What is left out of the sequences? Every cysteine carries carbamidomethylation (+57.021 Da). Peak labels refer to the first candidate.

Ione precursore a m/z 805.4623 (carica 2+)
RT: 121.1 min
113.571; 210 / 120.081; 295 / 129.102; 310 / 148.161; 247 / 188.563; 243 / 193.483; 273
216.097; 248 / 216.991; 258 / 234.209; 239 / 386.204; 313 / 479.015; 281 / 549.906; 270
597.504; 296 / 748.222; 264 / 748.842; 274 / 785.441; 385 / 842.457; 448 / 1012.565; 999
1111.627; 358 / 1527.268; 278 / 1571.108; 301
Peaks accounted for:
- y7, 785.44
- y8, 842.46
- y10, 1012.57
- y11, 1111.63
- b3, 216.10
- b5, 386.20
- y1-H2O, 129.10
Ranked matches:
1. ASGVALVGIGPEELGLK (confidence 90%)
Elemental formula: C72H124N18O23
Organism: Sparus aurata
Neutral mass: 1608.910 Da
Stretches of unproven order: A1-G3, V4-A5, G8-I9, P11-K17

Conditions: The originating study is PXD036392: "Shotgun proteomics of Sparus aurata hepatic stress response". Taxon: Sparus aurata. The sample: material: liver; trial: overcrowding; time: 54 days. The protease here was trypsin. Instrument: Q Exactive.